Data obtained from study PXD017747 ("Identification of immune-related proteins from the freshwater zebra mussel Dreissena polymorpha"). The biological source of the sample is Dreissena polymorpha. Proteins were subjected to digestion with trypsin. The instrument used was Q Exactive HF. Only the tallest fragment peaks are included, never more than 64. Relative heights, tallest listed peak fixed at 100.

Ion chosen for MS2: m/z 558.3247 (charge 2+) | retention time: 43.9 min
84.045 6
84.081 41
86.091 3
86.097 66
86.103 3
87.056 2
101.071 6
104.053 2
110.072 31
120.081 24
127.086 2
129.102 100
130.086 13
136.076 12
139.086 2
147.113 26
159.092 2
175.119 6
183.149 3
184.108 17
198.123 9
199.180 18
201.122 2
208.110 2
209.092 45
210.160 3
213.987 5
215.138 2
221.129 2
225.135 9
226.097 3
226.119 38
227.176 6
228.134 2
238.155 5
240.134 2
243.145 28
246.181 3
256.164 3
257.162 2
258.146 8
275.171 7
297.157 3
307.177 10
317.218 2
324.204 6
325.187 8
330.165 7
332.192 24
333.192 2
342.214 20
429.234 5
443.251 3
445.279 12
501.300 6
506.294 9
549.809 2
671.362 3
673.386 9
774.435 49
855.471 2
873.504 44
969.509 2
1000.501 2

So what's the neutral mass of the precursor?
Multiplying (m/z − 1.00728) by 2 gives a neutral mass of 1114.635 Da.

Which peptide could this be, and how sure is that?
NKVTDLLGQK
How sure: very strong, 99%
Alternatives: none found

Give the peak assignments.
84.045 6 imm(Q-17)
84.081 41 imm(K-17)
86.091 3 unassigned
86.097 66 imm(L/I)
86.103 3 unassigned
87.056 2 a_1
101.071 6 imm(Q)
104.053 2 unassigned
110.072 31 unassigned
120.081 24 unassigned
127.086 2 unassigned
129.102 100 y_1-18
130.086 13 y_1-17
136.076 12 unassigned
139.086 2 unassigned
147.113 26 y_1
159.092 2 unassigned
175.119 6 unassigned
183.149 3 unassigned
184.108 17 unassigned
198.123 9 unassigned
199.180 18 internal LL-28
201.122 2 internal VT
208.110 2 unassigned
209.092 45 unassigned
210.160 3 unassigned
213.987 5 unassigned
215.138 2 unassigned
221.129 2 unassigned
225.135 9 b_2-18
226.097 3 unassigned
226.119 38 b_2-17
227.176 6 internal LL
228.134 2 unassigned
238.155 5 unassigned
240.134 2 unassigned
243.145 28 b_2
246.181 3 unassigned
256.164 3 unassigned
257.162 2 y_2-18
258.146 8 y_2-17
275.171 7 y_2
297.157 3 unassigned
307.177 10 unassigned
317.218 2 unassigned
324.204 6 b_3-18
325.187 8 b_3-17
330.165 7 internal TDL
332.192 24 y_3
333.192 2 unassigned
342.214 20 b_3
429.234 5 internal VTDL
443.251 3 internal TDLL
445.279 12 y_4
501.300 6 y_9^2
506.294 9 unassigned
549.809 2 precursor-17^2
671.362 3 unassigned
673.386 9 y_6
774.435 49 y_7
855.471 2 unassigned
873.504 44 y_8
969.509 2 unassigned
1000.501 2 unassigned

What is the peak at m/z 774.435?
Identity of m/z 774.435: y_7 - the last 7 residues (TDLLGQK), charge 1+.

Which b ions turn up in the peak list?
b2 and b3.

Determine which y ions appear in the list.
y1, y2, y3, y4, y6, y7, y8 and y9.